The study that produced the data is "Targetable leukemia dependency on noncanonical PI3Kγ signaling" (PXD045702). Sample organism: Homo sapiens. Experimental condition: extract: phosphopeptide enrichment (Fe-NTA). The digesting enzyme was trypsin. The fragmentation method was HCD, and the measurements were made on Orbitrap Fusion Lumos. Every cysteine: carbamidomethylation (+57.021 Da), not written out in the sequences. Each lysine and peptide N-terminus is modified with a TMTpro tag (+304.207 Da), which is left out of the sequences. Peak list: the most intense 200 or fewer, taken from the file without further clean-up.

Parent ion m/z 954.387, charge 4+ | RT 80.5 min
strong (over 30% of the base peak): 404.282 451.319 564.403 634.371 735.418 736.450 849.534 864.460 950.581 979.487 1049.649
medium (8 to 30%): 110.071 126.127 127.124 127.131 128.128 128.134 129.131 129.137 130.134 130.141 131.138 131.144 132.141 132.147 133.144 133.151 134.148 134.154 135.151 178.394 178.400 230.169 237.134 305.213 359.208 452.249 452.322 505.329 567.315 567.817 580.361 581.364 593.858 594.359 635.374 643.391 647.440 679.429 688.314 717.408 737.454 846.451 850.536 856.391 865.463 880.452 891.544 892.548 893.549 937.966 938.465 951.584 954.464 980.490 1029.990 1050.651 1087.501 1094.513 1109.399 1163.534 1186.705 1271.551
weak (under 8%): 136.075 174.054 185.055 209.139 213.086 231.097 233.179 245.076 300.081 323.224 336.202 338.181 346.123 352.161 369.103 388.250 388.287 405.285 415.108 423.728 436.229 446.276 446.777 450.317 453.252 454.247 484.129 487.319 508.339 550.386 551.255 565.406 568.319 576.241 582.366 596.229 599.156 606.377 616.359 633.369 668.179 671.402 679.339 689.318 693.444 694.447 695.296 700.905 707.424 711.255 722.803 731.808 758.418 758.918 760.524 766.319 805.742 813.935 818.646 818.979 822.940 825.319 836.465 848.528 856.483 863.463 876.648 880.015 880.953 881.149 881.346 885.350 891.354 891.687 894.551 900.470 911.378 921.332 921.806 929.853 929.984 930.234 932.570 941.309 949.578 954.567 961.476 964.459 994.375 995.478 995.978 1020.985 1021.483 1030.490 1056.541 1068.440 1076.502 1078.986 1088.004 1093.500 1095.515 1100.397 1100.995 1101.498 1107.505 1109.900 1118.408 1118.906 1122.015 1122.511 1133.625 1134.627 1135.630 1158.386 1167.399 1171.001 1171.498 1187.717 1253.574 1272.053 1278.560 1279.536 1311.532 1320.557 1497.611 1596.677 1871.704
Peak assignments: 736.45 = y4 | 950.58 = y6 | 451.32 = y1 | 634.37 = b3 | 979.49 = b6 | 864.46 = b5 | 404.28 = b1 | 735.42 = b4 | 564.40 = y2 | 1049.65 = y7 | 849.53 = y5 | 1094.51 = b7 | 110.07 = immonium H | 505.33 = b2 | 951.58 = y6+i | 593.86 = y8^2 | 679.43 = y3 | 737.45 = y4+i | 128.13 = tag reporter | 132.14 = tag reporter | 717.41 = b4-H2O | 880.45 = y13^2 | 127.13 = tag reporter | 129.14 = tag reporter | 131.14 = tag reporter | 130.14 = tag reporter | 865.46 = b5+i | 131.14 = tag reporter | 133.14 = tag reporter | 130.13 = tag reporter | 128.13 = tag reporter | 237.13 = VH internal | 129.13 = tag reporter | 134.15 = tag reporter | 132.15 = tag reporter | 980.49 = b6+i | 133.15 = tag reporter | 937.97 = y14^2 | 938.47 = y14^2+i | 134.15 = tag reporter | 127.12 = tag reporter | 135.15 = tag reporter | 452.32 = y1+i | 1186.71 = y8 | 643.39 = y9^2 | 846.45 = b5-H2O | 1029.99 = y16-H3PO4^2 | 1163.53 = b8-H3PO4 | 305.21 = intact tag | 1087.50 = y17-H3PO4^2 | 1050.65 = y7+i | 594.36 = y8^2+i | 635.37 = b3+i | 126.13 = tag reporter | 850.54 = y5+i | 1030.49 = y16-H3PO4^2+i | 1278.56 = b9-H3PO4 | 880.95 = y13^2+i | 995.48 = y15^2 | 836.47 = a5 | 758.42 = y11^2 | 1095.52 = b7+i | 700.91 = y10^2 | 336.20 = VHV internal | 616.36 = b3-H2O | 961.48 = b6-H2O | 995.98 = y15^2+i | 565.41 = y2+i | 245.08 = ED internal | 231.10 = TE internal | 487.32 = b2-H2O | 606.38 = a3 | 822.94 = y12^2 | 209.14 = VH-CO internal | 213.09 = TE-H2O internal | 1078.99 = y16^2 | 707.42 = a4 | 1171.00 = y18-H3PO4^2 | 813.94 = y12-H2O^2 | 932.57 = y6-H2O | 1088.00 = y17-H3PO4^2+i | 346.12 = TED internal | 405.29 = b1+i | 1171.50 = y18-H3PO4^2+i | 338.18 = HVT internal | 1187.72 = y8+i | 758.92 = y11^2+i | 352.16 = DVH internal | 1076.50 = b7-H2O
Proposed sequence: VTETEDDS[+79.9663]DS[+79.9663]DS[+79.9663]DDDEDDVHVTIGDIK
ID confidence: 0.98
Could also be: none found
Formula: C133[13C]14H233N32[15N]4O75P3; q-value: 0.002; Source protein: Pre-mRNA 3'-end-processing factor FIP1 (FIP1L1, Q6UN15); Position in protein: 78-104; Species: Homo sapiens; Neutral mass: 3813.519 Da; Residues the ladder does not order: S8-D11